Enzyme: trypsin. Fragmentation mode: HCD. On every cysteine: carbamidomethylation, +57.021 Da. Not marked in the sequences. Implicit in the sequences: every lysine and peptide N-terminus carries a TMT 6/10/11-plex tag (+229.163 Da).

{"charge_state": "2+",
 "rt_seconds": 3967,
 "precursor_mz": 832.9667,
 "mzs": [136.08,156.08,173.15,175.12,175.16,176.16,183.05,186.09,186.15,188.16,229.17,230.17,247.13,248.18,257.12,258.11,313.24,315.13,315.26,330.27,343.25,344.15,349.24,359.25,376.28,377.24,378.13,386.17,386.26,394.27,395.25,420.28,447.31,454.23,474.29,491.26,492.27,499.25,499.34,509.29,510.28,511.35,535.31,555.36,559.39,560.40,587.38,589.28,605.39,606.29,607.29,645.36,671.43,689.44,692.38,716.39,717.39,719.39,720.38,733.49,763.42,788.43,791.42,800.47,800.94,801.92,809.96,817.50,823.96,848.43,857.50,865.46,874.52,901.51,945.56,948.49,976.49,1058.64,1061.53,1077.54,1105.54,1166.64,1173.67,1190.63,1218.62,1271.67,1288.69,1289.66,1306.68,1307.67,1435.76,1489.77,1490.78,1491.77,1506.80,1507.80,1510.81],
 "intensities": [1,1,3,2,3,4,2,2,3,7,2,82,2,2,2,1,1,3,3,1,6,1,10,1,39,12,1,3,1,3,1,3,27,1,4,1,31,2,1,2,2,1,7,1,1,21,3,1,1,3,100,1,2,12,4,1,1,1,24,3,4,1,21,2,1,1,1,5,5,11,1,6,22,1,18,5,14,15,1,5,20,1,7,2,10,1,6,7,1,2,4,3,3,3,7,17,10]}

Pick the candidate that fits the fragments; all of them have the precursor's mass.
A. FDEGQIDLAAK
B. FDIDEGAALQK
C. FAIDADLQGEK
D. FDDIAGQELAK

Answer: D, FDDIAGQELAK.

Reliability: very strong, 99%
Interpreted peaks:
376.28  y(1)
447.31  y(2)
560.40  y(3)
689.44  y(4)
817.50  y(5)
874.52  y(6)
945.56  y(7)
1058.64  y(8)
1173.67  y(9)
1288.69  y(10)
377.24  b(1)
492.27  b(2)
607.29  b(3)
720.38  b(4)
791.42  b(5)
848.43  b(6)
976.49  b(7)
1105.54  b(8)
1218.62  b(9)
1289.66  b(10)
359.25  y(1)-17
671.43  y(4)-18
800.47  y(5)-17
857.50  y(6)-17
589.28  b(3)-18
349.24  a(1)
692.38  a(4)
763.42  a(5)
948.49  a(7)
1077.54  a(8)
1190.63  a(9)
823.96  prec-18^2
186.09  GQ internal
257.12  AGQ internal
258.11  QE internal
315.13  GQE internal
344.15  DDI internal
386.17  AGQE internal
230.17  tag ion